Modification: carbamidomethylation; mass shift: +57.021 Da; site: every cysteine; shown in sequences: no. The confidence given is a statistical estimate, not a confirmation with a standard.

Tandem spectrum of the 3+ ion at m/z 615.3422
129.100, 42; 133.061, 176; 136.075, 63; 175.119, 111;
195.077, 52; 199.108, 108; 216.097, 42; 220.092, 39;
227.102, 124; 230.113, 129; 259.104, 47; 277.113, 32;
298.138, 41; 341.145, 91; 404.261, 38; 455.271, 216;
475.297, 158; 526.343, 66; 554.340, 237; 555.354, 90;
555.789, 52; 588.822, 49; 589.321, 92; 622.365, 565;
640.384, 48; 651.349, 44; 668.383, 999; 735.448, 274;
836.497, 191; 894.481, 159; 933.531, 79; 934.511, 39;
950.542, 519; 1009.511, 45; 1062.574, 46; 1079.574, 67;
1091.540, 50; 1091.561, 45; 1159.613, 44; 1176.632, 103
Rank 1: RQAVVNPENTLFATKR [0.99]
PTMs: none | Formula: C80H134N26O24 | Calculated mass: 1843.0064 Da | Precursor mass error: -0.9 ppm | Bond coverage: 11 of 15 | Taxon: Sordaria macrospora | Measured neutral mass: 1843.005 Da
Assignments:
  175.119 y1
  199.108 int(PE-CO)
  216.097 int(NT)
  227.102 int(PE)
  341.145 int(NPE)
  404.261 y3
  455.271 b4
  475.297 y4
  526.343 a5
  554.340 b5
  588.822 y10²⁺
  622.365 y5
  640.384 a6
  668.383 b6
  735.448 y6
  836.497 y7
  894.481 b8
  950.542 y8
  1079.574 y9
  1091.561 b10-H2O
  1159.613 y10-NH3
  1176.632 y10

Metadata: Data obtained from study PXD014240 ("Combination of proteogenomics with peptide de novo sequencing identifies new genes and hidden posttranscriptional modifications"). Source organism: Sordaria macrospora. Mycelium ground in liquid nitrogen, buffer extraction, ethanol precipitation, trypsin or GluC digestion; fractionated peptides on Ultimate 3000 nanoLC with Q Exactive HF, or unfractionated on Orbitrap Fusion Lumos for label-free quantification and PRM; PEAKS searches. Recorded for this sample: strain: R19027 (wild type); genotype: wild type; genome: PRJNA391581; material: mycelium; time: 7 days; medium: BMM liquid medium; method: trypsin digestion, pH 8. Enzyme used for proteolysis: trypsin.